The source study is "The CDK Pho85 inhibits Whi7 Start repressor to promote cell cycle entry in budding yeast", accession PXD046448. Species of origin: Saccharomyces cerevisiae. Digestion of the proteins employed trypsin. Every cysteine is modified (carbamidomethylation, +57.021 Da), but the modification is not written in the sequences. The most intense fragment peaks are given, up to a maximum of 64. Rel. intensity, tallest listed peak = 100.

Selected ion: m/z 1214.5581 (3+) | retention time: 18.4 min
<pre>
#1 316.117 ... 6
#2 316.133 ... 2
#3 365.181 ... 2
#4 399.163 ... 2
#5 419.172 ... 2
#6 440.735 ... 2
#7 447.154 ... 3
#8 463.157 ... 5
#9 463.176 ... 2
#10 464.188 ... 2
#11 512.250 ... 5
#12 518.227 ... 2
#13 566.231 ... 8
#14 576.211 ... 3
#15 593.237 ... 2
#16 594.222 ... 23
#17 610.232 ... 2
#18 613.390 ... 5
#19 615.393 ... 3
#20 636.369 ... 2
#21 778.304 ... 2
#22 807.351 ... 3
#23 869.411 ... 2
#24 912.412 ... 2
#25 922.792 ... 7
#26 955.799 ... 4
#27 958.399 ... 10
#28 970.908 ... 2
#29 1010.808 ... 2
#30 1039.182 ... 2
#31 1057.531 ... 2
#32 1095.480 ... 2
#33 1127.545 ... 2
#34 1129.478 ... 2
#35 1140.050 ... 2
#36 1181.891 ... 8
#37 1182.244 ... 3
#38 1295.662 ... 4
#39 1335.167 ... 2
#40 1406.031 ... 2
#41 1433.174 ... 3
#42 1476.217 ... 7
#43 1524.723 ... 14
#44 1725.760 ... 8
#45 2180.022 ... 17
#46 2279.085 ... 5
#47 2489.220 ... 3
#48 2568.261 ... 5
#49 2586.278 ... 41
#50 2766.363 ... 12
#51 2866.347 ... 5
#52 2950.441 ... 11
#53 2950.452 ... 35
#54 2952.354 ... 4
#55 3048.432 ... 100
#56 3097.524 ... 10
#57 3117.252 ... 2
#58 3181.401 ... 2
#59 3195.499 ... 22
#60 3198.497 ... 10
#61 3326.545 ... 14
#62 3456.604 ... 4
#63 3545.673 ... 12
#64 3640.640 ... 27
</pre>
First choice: N(deam)AEMFPS(ph)PTPPLVSPTAVIEEENDDSVREFSR
Confidence: 90%
Mods: deamidation on N1 and phosphorylation on S7
Molecular formula: C154H238N39O59PS
Mass error: +6.7 ppm
Species: Saccharomyces cerevisiae
Neutral mass: 3640.652 Da
Peak identities:
316.117 b3
440.735 y7^2
447.154 b4
463.157 internal PS(ph)PT
566.231 a5
576.211 b5-H2O
594.222 b5
958.399 b9-H3PO4
1140.050 y20^2
1181.891 prec-H3PO4^3
1335.167 y24-H2O^2
1524.723 y27^2
1725.760 b31-NH3^2
2180.022 y19
2279.085 y20
2489.220 y22
2568.261 y23-H2O
2586.278 y23
2766.363 y25-H2O
2950.441 y27-H3PO4
3048.432 y27
3097.524 y28-H3PO4
3195.499 y28
3326.545 y29